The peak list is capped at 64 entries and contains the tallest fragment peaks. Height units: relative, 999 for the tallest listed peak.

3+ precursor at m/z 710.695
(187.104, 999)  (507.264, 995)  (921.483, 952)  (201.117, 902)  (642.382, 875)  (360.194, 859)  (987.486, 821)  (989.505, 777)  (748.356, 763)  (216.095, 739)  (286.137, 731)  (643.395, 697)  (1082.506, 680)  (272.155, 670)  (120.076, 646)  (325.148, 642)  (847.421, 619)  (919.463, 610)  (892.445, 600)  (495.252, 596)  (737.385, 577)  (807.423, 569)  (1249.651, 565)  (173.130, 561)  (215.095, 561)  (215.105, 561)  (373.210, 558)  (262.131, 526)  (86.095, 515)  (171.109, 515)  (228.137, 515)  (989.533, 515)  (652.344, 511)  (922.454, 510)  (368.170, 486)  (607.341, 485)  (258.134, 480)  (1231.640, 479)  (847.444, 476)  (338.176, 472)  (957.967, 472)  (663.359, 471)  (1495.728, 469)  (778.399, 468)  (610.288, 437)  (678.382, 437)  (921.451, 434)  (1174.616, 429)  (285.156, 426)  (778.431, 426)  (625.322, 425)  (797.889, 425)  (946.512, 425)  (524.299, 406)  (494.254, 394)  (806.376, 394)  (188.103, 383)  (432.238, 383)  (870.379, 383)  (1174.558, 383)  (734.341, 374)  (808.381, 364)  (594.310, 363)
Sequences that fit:
1. RHLSQPQLSSDRMFGTNR: 0.90
Theoretical neutral mass: 2129.0549 Da
Intensity explained: 15%
Bonds covered: 7 of 17
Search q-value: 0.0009
Order not fixed by the main ion series: H2-P6, L8-S9, S10-D11, R12-M13, F14-T16, N17-R18
Interpreted peaks:
* 594.31 = y5
* 987.49 = y17++
* 360.19 = b6++
* 847.44 = b7 +Q
* 524.30 = b9++ +LS
* 1249.65 = b11 +SD
* 625.32 = b11++
* 921.45 = b16++
* 1231.64 = b11-H2O
* 86.10 = imm. L/I

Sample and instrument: The sample derives from Homo sapiens. Experimental condition: strain: 201B7 (induced pluripotent stem cell line); material: cells. Protease used: trypsin. Run on TripleTOF 5600.